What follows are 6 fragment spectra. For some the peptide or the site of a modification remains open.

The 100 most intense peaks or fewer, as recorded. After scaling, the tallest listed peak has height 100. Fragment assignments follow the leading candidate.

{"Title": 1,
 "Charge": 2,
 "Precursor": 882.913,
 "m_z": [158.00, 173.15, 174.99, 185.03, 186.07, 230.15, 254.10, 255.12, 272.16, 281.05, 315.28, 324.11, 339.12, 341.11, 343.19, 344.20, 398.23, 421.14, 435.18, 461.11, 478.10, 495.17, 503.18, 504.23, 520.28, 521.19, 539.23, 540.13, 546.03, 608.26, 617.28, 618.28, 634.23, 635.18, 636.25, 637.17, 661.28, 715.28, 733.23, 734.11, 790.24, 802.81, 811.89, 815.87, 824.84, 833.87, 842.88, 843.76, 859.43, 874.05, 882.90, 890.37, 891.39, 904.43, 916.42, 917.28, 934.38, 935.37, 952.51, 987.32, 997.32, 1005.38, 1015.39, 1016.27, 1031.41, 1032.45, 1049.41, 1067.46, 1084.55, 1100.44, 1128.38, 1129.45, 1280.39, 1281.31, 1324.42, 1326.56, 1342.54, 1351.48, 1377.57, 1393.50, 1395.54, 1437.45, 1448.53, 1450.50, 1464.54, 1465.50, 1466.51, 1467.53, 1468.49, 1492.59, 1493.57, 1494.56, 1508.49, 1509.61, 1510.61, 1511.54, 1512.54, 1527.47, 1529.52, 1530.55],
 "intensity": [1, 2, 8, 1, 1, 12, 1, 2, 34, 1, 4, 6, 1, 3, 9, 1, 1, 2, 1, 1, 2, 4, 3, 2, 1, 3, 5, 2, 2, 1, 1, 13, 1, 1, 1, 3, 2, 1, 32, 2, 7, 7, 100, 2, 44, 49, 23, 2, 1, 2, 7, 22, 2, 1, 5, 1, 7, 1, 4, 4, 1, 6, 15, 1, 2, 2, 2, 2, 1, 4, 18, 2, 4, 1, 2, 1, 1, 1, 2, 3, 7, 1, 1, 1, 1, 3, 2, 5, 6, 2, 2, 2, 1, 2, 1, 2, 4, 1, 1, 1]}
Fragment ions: 174.99 -> y1 +R | 272.16 -> y2 +P | 637.17 -> y5 +PTS(ph) | 1032.45 -> y9 | 343.19 -> b1 +(tmt)-L | 503.18 -> b2 +C(cam) | 618.28 -> b3 +D | 733.23 -> b4 +D | 790.24 -> b5 +G | 1015.39 -> b7 +PQ | 1128.38 -> b8 +L | 255.12 -> y2-NH3 | 341.11 -> y3-H3PO4 | 421.14 -> y3-H2O | 539.23 -> y5-H3PO4 | 934.38 -> y9-H3PO4 | 1049.41 -> y10-H3PO4 | 1324.42 -> y12-H3PO4 | 1395.54 -> b11-H3PO4 | 315.28 -> a1 | 987.32 -> a7 | 1100.44 -> a8 | 1465.50 -> a11 | 833.87 -> precursor-H3PO4++ | 734.11 -> b4 iso1 | 935.37 -> y9-H3PO4 iso1 | 1016.27 -> b7 iso1
Possible sequences:
1) (tmt)-LC(cam)DDGPQLPTS(ph)PR, probability 98%
Formula: C68[13C]4H119N19[15N]O27PS | Calculated mass: 1763.8116 Da | Precursor neutral mass: 1763.811 Da

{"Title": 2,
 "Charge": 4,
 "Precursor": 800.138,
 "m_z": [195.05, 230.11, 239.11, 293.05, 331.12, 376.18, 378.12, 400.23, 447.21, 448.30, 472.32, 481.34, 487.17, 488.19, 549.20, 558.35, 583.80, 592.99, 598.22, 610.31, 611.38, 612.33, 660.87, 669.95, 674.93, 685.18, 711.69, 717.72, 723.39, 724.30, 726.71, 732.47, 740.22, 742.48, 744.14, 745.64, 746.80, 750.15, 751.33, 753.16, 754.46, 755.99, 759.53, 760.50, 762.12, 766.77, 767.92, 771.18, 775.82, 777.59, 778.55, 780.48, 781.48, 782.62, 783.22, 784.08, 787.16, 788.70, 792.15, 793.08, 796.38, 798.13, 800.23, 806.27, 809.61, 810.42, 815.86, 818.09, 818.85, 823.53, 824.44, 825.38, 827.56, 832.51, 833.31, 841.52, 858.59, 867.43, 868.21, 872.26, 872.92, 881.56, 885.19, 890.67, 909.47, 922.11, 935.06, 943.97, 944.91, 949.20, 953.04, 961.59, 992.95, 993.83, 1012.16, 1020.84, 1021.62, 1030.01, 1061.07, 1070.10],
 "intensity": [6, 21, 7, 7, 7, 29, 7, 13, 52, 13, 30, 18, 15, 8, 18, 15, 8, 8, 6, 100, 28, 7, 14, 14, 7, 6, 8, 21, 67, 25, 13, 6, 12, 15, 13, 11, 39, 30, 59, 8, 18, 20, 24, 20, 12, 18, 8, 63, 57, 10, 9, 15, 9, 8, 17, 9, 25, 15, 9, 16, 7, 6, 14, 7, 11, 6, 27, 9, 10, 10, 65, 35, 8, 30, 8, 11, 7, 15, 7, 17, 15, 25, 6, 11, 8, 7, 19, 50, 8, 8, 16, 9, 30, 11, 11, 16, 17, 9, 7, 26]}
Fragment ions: 376.18 -> y1 +K(tmt) | 447.21 -> y2 +A | 610.31 -> y3 +Y | 723.39 -> y4 +I | 824.44 -> y5 +T | 961.59 -> y6 +H | 481.34 -> y6++ | 818.85 -> y13++ | 1061.07 -> y18++ | 331.12 -> b1 +(tmt)-T | 881.56 -> b14++ | 592.99 -> y9-H3PO4++ | 1012.16 -> y18-H3PO4++ | 400.23 -> b2-H3PO4 | 487.17 -> b3-H3PO4 | 783.22 -> b5-H2O | 732.47 -> b12-H3PO4++ | 832.51 -> b14-H3PO4++ | 909.47 -> b16-H3PO4++ | 992.95 -> b17-H3PO4++ | 1070.10 -> b19-H3PO4++ | 448.30 -> y2 iso1 | 611.38 -> y3 iso1 | 724.30 -> y4 iso1 | 784.08 -> b5-H2O iso1 | 825.38 -> y5 iso1
Possible sequences:
1) (tmt)-TS(ph)SESIYSRPGSSIPGS(ph)PGHTIYAK(tmt), probability 40%
2) (tmt)-TSS(ph)ESIYSRPGSSIPGS(ph)PGHTIYAK(tmt), probability 25%
3) (tmt)-TS(ph)SESIYSRPGSS(ph)IPGSPGHTIYAK(tmt), probability 5%
4) (tmt)-TSSES(ph)IYSRPGSSIPGS(ph)PGHTIYAK(tmt), probability 5%
Positional isomers that this scan does not fully resolve.
Precursor neutral mass: 3196.523 Da

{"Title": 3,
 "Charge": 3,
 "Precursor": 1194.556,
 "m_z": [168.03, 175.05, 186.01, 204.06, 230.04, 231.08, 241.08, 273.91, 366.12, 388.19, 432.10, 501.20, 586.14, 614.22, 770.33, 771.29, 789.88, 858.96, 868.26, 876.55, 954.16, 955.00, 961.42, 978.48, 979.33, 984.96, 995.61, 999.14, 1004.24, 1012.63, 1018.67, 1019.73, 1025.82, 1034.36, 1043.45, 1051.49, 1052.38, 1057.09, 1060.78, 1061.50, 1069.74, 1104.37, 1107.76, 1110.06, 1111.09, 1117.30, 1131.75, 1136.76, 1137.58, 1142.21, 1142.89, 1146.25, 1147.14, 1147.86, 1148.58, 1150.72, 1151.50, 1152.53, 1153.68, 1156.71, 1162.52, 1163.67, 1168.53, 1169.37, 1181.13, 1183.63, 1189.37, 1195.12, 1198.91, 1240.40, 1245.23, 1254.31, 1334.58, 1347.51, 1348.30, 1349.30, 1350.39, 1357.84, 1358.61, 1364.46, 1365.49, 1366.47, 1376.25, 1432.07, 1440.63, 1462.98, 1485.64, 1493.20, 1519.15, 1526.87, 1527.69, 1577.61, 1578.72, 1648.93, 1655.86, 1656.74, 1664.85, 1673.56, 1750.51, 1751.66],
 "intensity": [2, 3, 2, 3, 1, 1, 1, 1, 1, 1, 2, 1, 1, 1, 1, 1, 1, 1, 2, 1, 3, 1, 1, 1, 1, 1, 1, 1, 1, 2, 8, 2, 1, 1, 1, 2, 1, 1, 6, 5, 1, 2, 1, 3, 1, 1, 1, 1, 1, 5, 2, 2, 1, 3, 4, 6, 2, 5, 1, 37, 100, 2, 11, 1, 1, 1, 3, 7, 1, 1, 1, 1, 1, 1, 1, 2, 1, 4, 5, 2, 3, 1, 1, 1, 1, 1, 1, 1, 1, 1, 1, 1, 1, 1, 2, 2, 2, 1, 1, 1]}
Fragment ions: none
Possible sequences: no confident match
Precursor neutral mass: 3580.646 Da

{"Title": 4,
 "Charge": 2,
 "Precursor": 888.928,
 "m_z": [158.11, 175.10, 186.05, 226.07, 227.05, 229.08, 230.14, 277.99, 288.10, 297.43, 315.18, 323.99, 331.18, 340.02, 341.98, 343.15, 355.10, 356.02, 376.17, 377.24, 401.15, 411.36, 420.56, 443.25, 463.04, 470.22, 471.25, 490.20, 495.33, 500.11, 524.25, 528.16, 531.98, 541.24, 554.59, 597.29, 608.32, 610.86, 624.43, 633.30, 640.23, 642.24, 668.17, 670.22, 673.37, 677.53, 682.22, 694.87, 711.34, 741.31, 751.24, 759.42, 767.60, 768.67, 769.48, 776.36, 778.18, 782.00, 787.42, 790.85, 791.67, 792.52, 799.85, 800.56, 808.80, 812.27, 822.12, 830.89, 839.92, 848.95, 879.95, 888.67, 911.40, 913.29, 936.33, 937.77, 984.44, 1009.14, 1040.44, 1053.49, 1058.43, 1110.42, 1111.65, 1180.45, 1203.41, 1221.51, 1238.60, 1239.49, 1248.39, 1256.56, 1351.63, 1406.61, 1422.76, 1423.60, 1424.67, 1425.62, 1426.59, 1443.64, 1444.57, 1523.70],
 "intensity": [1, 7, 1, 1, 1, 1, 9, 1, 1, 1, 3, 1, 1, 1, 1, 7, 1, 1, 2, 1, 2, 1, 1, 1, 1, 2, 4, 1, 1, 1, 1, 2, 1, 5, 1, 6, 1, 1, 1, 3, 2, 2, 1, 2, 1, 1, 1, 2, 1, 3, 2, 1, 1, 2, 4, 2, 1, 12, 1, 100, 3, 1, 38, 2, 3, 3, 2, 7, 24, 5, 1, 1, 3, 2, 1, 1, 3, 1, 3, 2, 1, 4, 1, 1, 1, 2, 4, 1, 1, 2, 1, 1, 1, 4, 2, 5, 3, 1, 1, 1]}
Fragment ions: 175.10 -> y1 +R | 343.15 -> b1 +(tmt)-L | 471.25 -> b2 +Q | 528.16 -> b3 +G | 470.22 -> y4-H3PO4 | 541.24 -> y5-H3PO4 | 751.24 -> y6-NH3 | 741.31 -> y7-H3PO4 | 812.27 -> y8-H3PO4 | 984.44 -> y10-H3PO4 | 597.29 -> b4-H3PO4 | 769.48 -> b6-H3PO4 | 911.40 -> b8-H3PO4 | 1040.44 -> b9-H3PO4 | 315.18 -> a1 | 1110.42 -> a9 | 839.92 -> precursor-H3PO4++
Possible sequences:
1) (tmt)-LQGS(ph)ATAAEAS(ph)LLR, probability 99%
Formula: C66[13C]4H124N19[15N]O29P2 | Calculated mass: 1775.8423 Da | Precursor neutral mass: 1775.841 Da

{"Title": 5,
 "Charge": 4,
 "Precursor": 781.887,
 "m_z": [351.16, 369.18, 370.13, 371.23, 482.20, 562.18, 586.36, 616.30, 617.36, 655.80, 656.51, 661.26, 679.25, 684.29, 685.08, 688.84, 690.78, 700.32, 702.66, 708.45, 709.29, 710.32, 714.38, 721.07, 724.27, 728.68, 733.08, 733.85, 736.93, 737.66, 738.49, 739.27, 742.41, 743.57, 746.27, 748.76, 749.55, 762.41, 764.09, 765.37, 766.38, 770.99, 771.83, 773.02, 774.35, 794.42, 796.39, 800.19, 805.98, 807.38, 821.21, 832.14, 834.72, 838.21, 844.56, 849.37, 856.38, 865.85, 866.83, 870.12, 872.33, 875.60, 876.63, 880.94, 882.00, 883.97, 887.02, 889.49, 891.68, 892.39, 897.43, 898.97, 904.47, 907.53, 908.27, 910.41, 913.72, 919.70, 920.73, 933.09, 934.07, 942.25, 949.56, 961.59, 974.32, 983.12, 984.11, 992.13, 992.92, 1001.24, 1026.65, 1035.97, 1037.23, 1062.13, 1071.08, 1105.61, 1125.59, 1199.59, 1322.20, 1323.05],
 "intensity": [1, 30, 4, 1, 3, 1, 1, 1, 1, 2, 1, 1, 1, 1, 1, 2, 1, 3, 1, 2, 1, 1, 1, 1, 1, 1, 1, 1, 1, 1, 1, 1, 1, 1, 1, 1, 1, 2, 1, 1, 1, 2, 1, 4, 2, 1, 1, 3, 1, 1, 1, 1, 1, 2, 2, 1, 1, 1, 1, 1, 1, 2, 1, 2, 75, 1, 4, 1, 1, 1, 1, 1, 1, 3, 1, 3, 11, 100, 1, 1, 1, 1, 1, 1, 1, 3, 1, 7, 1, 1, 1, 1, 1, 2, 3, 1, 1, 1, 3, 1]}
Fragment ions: none
Possible sequences: unknown
Precursor neutral mass: 3123.519 Da

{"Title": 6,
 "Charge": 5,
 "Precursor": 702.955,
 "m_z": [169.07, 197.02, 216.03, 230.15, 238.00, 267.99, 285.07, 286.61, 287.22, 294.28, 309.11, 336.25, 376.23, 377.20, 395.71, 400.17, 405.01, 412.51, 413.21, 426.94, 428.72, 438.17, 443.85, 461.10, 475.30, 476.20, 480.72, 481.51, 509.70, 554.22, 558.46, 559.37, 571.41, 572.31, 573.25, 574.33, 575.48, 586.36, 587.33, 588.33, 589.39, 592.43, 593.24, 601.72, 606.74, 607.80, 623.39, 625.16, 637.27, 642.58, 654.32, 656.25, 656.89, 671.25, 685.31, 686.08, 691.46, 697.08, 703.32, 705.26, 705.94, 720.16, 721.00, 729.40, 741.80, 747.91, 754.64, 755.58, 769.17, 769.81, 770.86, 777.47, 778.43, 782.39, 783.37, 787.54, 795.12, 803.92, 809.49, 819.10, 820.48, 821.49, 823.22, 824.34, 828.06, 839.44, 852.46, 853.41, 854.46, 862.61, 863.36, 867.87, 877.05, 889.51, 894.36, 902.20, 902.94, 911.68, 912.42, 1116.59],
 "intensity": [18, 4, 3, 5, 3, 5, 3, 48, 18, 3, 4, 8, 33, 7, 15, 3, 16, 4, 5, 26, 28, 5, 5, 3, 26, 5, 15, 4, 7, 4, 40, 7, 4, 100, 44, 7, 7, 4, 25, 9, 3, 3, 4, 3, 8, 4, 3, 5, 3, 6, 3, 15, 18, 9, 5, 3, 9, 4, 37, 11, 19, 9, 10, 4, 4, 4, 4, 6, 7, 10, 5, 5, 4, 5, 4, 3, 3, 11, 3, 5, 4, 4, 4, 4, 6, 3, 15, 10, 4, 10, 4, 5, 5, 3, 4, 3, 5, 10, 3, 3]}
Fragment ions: 376.23 -> y1 +K(tmt) | 475.30 -> y2 +V | 572.31 -> y3 +P | 286.61 -> y3++ | 671.25 -> y4 +V | 839.44 -> y6 +PA | 587.33 -> b1 +(tmt)-K(tmt) | 852.46 -> b4 +PPA | 426.94 -> b4++ | 705.26 -> b9++ | 558.46 -> b7-H3PO4++ | 656.89 -> b9-H3PO4++ | 828.06 -> b12-H3PO4++ | 911.68 -> b13-H3PO4++ | 377.20 -> y1 iso1 | 476.20 -> y2 iso1 | 573.25 -> y3 iso1 | 588.33 -> b1 iso1 | 853.41 -> b4 iso1
Possible sequences:
1) (tmt)-K(tmt)PPAPPS(ph)PVQSQS(ph)PSTNWS(ph)PAVPVK(tmt), probability 45%
2) (tmt)-K(tmt)PPAPPS(ph)PVQS(ph)QSPSTNWS(ph)PAVPVK(tmt), probability 20%
3) (tmt)-K(tmt)PPAPPS(ph)PVQSQS(ph)PS(ph)TNWSPAVPVK(tmt), probability 5%
4) (tmt)-K(tmt)PPAPPS(ph)PVQSQS(ph)PST(ph)NWSPAVPVK(tmt), probability 5%
Positional isomers that this scan does not fully resolve.
Precursor neutral mass: 3509.739 Da

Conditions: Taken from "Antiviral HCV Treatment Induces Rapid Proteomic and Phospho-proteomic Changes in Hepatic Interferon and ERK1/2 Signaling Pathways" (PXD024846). Organism(s): Homo sapiens. The study asks how the liver proteome and phosphoproteome change when chronic hepatitis C is treated with direct-acting antivirals. Paired liver biopsies from 8 patients, taken before and immediately after treatment, were TMT-labelled and analysed for global proteins and phosphopeptides. Lysates reduced, alkylated, methanol/chloroform precipitated, LysC/trypsin digested, TMT10plex labelled, pooled; Fe-NTA phosphopeptide enrichment; nanoLC C18 Orbitrap, SPS-MS3 (HCD) and a second HCD-MS2 ion-trap analysis. MS used: Orbitrap Fusion. Fragment tolerance: 0.5 m/z.